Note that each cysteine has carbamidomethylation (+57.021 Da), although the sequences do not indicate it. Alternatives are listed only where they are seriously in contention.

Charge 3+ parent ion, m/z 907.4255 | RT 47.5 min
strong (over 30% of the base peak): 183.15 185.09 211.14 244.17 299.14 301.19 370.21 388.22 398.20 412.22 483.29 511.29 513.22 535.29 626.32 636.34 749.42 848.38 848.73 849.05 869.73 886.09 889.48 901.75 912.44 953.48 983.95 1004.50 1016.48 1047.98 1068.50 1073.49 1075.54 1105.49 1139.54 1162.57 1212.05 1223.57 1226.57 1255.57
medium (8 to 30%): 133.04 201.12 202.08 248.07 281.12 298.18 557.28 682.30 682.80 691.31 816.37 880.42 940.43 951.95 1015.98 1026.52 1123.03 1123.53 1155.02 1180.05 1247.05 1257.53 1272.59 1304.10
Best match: not identified

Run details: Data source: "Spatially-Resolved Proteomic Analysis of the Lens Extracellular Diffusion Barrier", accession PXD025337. The sample originates from Bos taurus. Sample details: material: lens cortex (laser capture microdissected). The digestion used trypsin. Spectra were recorded on Q Exactive Plus using HCD fragmentation.